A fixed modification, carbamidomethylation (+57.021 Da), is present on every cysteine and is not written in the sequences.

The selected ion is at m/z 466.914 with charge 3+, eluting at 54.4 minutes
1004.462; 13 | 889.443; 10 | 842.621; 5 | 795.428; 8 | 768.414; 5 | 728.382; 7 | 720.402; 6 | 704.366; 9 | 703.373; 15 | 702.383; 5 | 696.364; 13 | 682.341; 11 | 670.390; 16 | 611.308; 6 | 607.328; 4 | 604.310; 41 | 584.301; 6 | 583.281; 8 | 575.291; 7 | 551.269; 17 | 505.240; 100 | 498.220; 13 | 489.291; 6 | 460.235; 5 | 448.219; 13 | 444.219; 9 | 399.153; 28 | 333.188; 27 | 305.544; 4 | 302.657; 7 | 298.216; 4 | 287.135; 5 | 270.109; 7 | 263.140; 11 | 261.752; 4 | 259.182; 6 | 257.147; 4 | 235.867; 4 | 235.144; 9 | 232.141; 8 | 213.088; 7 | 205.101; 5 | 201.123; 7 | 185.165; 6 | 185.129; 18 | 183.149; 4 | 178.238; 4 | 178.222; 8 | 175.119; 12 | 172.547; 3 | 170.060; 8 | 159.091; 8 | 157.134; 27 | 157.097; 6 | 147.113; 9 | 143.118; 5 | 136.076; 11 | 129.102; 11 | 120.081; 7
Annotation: 175.119 y1, 333.188 y3, 448.219 y4, 505.240 y5, 604.310 y6, 302.657 y6^2, 703.373 y7, 889.443 y9, 1004.462 y10, 551.269 y11^2, 185.129 b2, 298.216 b3, 696.364 b7, 795.428 b8, 157.134 a2, 129.102 int VG-CO, 157.097 int VG, 213.088 int PD, 270.109 int PDG, 399.153 int PDGE, 498.220 int PDGEV
Candidates, best first:
- AILPDGEVVGDSAR (99%)
PTMs: none | Elemental formula: C59H99N17O22 | Monoisotopic mass: 1397.7151 Da | Explained intensity: 61% | Backbone bonds with an ion: 10 of 13 | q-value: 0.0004 | Taxon: Bos taurus | Neutral mass: 1397.720 Da | Cleavage: one end was not made by the enzyme

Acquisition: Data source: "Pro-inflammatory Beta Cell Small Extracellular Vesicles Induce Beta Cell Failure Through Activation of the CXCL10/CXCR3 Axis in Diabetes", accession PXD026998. Taxonomy: Mus musculus. Conditions of this sample: strain: MIN6; material: small extracellular vesicles from beta cells. For digestion, trypsin was used. The instrument in this experiment was Orbitrap Fusion Lumos; ions were fragmented by HCD.